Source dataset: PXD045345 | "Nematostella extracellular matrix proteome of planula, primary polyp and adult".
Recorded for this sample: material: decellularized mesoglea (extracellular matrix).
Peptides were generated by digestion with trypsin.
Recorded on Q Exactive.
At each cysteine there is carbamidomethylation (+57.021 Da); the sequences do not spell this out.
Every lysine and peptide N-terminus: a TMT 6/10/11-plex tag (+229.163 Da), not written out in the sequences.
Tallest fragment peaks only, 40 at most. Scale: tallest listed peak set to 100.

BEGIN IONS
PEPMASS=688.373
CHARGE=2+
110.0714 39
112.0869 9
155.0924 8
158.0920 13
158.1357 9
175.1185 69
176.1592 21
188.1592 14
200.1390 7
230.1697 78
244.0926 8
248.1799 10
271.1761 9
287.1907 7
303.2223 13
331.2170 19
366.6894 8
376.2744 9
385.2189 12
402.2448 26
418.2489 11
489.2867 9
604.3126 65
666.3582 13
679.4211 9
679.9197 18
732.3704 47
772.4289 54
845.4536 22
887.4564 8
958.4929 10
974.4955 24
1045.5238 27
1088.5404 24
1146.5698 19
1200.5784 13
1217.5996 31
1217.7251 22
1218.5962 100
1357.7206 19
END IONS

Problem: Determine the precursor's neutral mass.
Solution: 1374.731 Da. Working: subtract the proton mass 1.00728 from the m/z, then multiply by 2.

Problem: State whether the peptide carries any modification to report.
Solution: No, none.

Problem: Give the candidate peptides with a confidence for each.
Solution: TSADQLENIR (99%)

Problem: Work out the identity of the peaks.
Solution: 230.1697 cleaved tag, 175.1185 y1, 604.3126 b4, 772.4289 y6, 732.3704 b5, 1045.5238 y9, 402.2448 y3, 974.4955 b7, 1088.5404 b8, 845.4536 b6, 331.2170 b1, 158.0920 y1-NH3, 303.2223 a1, 385.2189 y3-NH3, 418.2489 b2, 958.4929 y8, 489.2867 b3, 271.1761 y2-NH3, 112.0869 imm R-NH3, 244.0926 int. DQ, 887.4564 y7

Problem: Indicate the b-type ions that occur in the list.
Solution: b1, b2, b3, b4, b5, b6, b7 and b8.